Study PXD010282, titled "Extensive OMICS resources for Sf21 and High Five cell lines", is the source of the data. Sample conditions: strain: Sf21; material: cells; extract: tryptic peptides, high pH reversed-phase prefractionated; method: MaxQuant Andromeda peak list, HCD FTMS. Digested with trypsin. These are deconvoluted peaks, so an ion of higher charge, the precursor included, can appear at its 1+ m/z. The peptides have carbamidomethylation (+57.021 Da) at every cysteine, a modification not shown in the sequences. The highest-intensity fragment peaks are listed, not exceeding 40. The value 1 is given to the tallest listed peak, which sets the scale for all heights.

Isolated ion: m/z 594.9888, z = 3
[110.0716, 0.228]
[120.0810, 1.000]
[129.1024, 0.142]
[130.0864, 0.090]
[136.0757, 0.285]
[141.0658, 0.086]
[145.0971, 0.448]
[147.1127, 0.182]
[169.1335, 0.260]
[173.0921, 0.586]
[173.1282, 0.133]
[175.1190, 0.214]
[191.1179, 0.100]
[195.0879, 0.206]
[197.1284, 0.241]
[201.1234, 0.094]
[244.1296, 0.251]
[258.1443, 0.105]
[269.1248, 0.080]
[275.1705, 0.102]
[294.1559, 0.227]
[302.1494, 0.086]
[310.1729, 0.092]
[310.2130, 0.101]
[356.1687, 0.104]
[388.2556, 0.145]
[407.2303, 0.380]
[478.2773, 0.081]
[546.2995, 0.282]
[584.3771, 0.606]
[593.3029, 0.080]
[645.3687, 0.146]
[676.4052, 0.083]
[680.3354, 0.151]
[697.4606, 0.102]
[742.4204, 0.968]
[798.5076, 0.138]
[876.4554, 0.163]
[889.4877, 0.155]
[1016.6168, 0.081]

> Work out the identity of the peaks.
y1: 175.12
y5: 546.30
y6: 645.37
y7: 742.42
y8: 889.49
b2: 195.09
b3: 294.16
b5: 478.28
b6: 593.30
b7: 680.34
b9-H2O: 876.46
internal-PV-CO: 169.13
internal-SL-CO: 173.13
internal-PV: 197.13
internal-SL: 201.12
internal-GIS: 258.14
immonium H: 110.07
immonium F: 120.08

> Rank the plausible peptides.
GHVLADSLTFPVNGISR
Conf.: 99%

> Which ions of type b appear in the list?
b2, b3, b5, b6 and b7.

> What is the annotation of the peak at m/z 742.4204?
Assignment for m/z 742.4204: y7, i.e. the last 7 residues (PVNGISR), charge 1+.

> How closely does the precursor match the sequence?
Against the calculated m/z of 594.9881, the error is +1.2 ppm.

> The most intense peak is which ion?
mz=120.0810; ion=immonium F; description=the immonium ion of phenylalanine